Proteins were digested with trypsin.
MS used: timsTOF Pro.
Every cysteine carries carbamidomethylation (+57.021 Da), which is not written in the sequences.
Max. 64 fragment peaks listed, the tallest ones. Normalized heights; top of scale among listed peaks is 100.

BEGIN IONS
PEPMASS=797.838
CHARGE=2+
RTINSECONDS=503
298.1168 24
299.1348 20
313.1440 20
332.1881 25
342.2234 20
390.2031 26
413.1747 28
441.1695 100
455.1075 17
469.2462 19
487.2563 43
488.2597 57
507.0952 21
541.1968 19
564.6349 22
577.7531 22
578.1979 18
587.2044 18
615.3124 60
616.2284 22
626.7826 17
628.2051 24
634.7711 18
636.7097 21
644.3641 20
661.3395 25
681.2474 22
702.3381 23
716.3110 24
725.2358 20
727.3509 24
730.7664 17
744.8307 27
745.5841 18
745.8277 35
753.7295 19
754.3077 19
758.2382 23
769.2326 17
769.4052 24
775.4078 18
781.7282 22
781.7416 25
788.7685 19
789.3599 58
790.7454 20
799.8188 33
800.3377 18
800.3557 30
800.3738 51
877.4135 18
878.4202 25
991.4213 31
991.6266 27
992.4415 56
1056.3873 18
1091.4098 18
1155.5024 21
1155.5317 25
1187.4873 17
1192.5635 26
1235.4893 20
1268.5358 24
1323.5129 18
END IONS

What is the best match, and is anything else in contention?
YYNYDSSSQPQSR
Match confidence: almost certain

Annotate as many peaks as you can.
299.1348 -> a2+ | 313.1440 -> int SQP | 390.2031 -> y3+ | 413.1747 -> a3+ | 441.1695 -> b3+ | 469.2462 -> y4-H2O+ | 487.2563 -> y4+ | 577.7531 -> y10++ | 587.2044 -> b4-NH3+ | 615.3124 -> y5+ | 634.7711 -> y11++ | 702.3381 -> y6+ | 716.3110 -> y12++ | 789.3599 -> y7+ | 991.4213 -> y9+ | 1268.5358 -> y11+

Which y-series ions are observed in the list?
y3, y4, y5, y6, y7, y9, y10, y11 and y12.

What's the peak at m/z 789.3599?
The identity of the m/z 789.3599 peak is y7+: the last 7 residues (SSQPQSR), charge 1+.